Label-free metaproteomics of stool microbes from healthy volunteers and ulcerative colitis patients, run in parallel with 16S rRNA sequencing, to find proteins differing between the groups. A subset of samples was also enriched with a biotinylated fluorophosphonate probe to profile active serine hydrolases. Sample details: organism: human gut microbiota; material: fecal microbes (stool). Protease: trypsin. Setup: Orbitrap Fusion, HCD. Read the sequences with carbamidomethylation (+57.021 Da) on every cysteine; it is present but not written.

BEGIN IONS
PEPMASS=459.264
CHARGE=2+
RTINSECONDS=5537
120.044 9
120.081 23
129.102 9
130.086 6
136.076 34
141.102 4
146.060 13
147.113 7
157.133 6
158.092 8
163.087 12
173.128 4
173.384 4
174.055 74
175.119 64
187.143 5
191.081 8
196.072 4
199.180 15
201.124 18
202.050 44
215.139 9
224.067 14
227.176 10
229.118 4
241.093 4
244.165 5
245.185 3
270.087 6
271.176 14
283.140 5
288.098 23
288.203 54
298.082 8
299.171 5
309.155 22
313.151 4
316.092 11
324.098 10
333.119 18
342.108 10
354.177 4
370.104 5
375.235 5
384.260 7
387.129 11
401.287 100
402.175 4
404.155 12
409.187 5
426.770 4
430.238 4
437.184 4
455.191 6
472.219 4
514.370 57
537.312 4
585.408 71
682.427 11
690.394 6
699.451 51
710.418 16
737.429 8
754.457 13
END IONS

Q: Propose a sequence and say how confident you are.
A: W(diox)NALLLR, probable, 90%

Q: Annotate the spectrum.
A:
175.119	y(1)+
288.203	y(2)+
401.287	y(3)+
514.370	y(4)+
585.408	y(5)+
699.451	y(6)+
333.119	b(2)+
404.155	b(3)+
158.092	y(1)-NH3+
271.176	y(2)-NH3+
384.260	y(3)-NH3+
682.427	y(6)-NH3+
316.092	b(2)-NH3+
387.129	b(3)-NH3+
191.081	a(1)+
199.180	internal LL-CO
227.176	internal LL
299.171	internal NAL

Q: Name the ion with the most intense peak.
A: For m/z 401.287, the assignment is y(3)+: the last 3 residues (LLR), charge 1+.

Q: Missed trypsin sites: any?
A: Missed cleavages: none.

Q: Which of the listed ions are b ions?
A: b2 and b3.

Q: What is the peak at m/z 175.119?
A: That peak, m/z 175.119, is y(1)+: the last residue (R), charge 1+.